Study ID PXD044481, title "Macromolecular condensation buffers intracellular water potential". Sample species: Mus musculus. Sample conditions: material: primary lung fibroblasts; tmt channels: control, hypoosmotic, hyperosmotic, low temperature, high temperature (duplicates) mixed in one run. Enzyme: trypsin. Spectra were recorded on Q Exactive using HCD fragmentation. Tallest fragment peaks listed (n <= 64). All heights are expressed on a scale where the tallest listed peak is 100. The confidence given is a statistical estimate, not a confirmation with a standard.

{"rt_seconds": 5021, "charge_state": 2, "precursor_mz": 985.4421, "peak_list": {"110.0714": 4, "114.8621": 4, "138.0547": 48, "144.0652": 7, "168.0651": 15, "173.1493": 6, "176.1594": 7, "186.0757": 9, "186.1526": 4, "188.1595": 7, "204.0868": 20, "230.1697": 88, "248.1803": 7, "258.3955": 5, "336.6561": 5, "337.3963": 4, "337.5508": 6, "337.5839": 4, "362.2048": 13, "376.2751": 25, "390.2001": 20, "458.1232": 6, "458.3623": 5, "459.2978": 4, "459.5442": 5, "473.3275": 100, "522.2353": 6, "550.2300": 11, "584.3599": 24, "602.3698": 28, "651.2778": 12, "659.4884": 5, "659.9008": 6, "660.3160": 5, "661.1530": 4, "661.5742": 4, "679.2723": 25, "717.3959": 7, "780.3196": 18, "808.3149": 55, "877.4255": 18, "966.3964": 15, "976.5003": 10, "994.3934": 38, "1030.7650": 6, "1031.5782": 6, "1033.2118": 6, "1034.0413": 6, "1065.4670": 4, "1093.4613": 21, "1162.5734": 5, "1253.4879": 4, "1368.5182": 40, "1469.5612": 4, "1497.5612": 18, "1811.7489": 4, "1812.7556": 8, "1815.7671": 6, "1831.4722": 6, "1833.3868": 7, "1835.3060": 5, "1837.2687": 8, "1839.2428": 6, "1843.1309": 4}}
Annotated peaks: 230.1697 = intact tag, 362.2048 = a1, 376.2751 = y1, 390.2001 = b1, 473.3275 = y2, 522.2353 = a2, 550.2300 = b2, 584.3599 = y3-18, 602.3698 = y3, 651.2778 = a3, 679.2723 = b3, 717.3959 = y4, 780.3196 = a4, 808.3149 = b4, 877.4255 = y5, 966.3964 = a5, 976.5003 = y6, 994.3934 = b5, 1065.4670 = a6, 1093.4613 = b6, 1162.5734 = y7, 1253.4879 = b7, 1368.5182 = b8, 1469.5612 = a9, 1497.5612 = b9
Call: [TMT6plex]-C[Carbamidomethyl]C[Carbamidomethyl]EEWVC[Carbamidomethyl]DEPK[TMT6plex]
Certainty: firm
Mods: a TMT 6/10/11-plex tag on the N-terminus, carbamidomethylation on C1, carbamidomethylation on C2, carbamidomethylation on C7 and a TMT 6/10/11-plex tag on K11
Formula: C77[13C]8H130N18[15N]2O27S3
Monoisotopic mass: 1968.8786 Da
Precursor error: -4.5 ppm
Matched intensity: 68%
Bonds covered: 10 of 10
Source protein: CCN family member 2 (Ccn2, P29268)
Position in protein: 159-169
Measured neutral mass: 1968.870 Da